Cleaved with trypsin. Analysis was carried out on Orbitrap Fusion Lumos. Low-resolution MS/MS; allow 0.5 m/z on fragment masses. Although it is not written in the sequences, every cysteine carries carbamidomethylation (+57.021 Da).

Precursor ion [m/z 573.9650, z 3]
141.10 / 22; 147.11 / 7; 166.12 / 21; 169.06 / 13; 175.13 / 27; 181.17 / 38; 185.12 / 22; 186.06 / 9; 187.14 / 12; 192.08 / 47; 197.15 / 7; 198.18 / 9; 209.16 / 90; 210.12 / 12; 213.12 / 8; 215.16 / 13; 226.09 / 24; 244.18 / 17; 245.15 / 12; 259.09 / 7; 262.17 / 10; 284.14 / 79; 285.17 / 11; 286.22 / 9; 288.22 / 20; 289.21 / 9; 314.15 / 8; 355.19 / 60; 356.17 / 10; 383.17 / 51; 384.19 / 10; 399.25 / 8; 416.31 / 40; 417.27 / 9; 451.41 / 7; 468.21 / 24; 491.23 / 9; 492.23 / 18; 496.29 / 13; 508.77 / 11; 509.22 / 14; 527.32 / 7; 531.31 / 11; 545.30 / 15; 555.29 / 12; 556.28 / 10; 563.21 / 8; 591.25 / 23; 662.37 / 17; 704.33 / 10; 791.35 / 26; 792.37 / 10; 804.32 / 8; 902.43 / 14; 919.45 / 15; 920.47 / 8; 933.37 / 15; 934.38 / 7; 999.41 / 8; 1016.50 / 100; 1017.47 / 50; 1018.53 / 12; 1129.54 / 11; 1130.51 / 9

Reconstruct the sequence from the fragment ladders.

From precursor m/z 573.9650 and charge 3+, the neutral mass comes to 1718.873 Da.

Starting from water plus a proton (19.018), the y series reads from the C-terminus:
y1 175.13: +156.11 = R
y2 288.22: +113.09 = L/I
y3 416.31: +128.09 = K/Q
y4 531.31: +115.00 = D
y5 662.37: +131.06 = M
y6 791.35: +128.98 = E
y7 919.45: +128.10 = K/Q
y8 1016.50: +97.05 = P
y9 1129.54: +113.04 = L/I
From the last y ion up to MH+: 590.34 = an unresolved gap

Take a proton (1.007) as the start and read the b series from the N-terminus:
b2 209.16: +208.15 = a gap that may be A + H (this step gives no order)
b? 492.23: +283.07 = a gap that may be P + W (this step gives no order)
b? 591.25: +99.02 = V
b? 704.33: +113.08 = L/I

Reading, N- to C-terminus: [208.15 Da][283.07 Da]VLP(K/Q)EMD(K/Q)LR (unresolved stretches are given as masses). Leu and Ile weigh the same, so both are written L.

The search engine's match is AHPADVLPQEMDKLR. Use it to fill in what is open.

Gap 208.15 -> AH (208.096)
Gap 283.07 -> PAD (283.117)
Total: 1718.877 Da calculated, 1718.873 Da from the precursor.

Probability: 99%
Ions assigned: 175.13 is y1 | 288.22 is y2 | 416.31 is y3 | 531.31 is y4 | 662.37 is y5 | 791.35 is y6 | 919.45 is y7 | 1016.50 is y8 | 508.77 is y8(2+) | 1129.54 is y9 | 209.16 is b2 | 492.23 is b5 | 591.25 is b6 | 704.33 is b7 | 399.25 is y3-NH3 | 902.43 is y7-NH3 | 451.41 is y7-H2O(2+) | 181.17 is a2 | 563.21 is a6 | 417.27 is y3+i | 792.37 is y6+i | 920.47 is y7+i | 1017.47 is y8+i | 1130.51 is y9+i